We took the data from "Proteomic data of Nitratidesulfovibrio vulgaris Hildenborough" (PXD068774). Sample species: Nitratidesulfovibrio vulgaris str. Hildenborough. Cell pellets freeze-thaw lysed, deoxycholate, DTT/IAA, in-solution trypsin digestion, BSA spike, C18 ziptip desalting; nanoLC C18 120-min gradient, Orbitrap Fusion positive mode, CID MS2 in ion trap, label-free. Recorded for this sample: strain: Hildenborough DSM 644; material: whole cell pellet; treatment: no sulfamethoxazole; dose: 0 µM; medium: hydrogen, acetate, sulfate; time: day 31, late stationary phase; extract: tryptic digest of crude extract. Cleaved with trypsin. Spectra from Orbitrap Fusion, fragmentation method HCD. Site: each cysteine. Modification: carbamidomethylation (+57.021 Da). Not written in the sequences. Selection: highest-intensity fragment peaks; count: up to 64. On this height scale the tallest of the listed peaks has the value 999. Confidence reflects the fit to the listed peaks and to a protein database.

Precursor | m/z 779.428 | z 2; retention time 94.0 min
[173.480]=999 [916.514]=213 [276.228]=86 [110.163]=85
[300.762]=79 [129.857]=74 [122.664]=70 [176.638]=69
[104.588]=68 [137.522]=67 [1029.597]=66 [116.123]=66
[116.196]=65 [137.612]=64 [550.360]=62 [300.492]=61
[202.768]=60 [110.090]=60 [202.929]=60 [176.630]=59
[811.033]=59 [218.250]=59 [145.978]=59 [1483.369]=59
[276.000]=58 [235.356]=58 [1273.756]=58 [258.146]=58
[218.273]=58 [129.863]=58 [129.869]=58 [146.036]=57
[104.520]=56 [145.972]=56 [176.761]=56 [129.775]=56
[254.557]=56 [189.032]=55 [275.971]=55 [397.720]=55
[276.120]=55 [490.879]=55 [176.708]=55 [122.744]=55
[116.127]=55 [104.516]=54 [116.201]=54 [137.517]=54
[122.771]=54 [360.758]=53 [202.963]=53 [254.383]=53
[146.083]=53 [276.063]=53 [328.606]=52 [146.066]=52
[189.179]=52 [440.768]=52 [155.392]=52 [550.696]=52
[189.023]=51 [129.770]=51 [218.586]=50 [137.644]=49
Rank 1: GALESALGIINKDEK
Est. probability: 0.60
Alternative assignments: anything else - 0.40
Measured neutral mass: 1556.841 Da
Peak assignments: 916.514 (y8) | 1029.597 (y9) | 258.146 (y2-H2O)